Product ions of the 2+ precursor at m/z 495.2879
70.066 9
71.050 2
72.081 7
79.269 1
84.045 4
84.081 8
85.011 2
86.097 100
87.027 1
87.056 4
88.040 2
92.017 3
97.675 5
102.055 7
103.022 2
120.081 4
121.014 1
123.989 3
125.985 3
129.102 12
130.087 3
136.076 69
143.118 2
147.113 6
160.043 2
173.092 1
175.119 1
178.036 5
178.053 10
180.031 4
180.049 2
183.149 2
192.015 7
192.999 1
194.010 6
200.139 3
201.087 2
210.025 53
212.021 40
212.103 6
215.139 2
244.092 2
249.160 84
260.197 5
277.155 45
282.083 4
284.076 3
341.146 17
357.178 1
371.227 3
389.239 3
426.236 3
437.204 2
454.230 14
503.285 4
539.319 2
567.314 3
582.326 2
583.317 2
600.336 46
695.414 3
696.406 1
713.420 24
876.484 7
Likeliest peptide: LYLPNELK, confident
Modifications: none
Elemental formula: C47H76N10O13
Calculated monoisotopic mass: 988.5593 Da
Error: +1.9 ppm
Bonds covered: 7 of 7
Neutral mass: 988.561 Da
Order not shown by the fragments: none
Peak annotations: 86.097 = imm L/I, 249.160 = a2, 136.076 = imm Y, 600.336 = y5, 277.155 = b2, 713.420 = y6, 341.146 = internal-PNE, 454.230 = internal-LPNE, 129.102 = y1-H2O, 70.066 = imm P, 84.081 = imm K-NH3, 876.484 = y7, 102.055 = imm E, 147.113 = y1, 212.103 = internal-PN, 260.197 = y2, 84.045 = imm E-H2O, 503.285 = y4, 87.056 = imm N, 371.227 = y3-H2O, 389.239 = y3, 130.087 = y1-NH3, 695.414 = y6-H2O, 244.092 = internal-NE, 582.326 = y5-H2O, 357.178 = internal-NEL

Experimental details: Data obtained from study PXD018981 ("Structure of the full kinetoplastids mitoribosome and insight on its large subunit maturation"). Species in the dataset: Leishmania tarentolae and Trypanosoma cruzi cruzi. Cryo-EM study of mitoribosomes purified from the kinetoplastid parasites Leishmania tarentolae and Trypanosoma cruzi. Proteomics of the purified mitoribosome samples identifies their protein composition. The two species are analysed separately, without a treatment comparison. Digestion protease: trypsin. For these measurements the instrument was Q Exactive and fragmentation was done by HCD.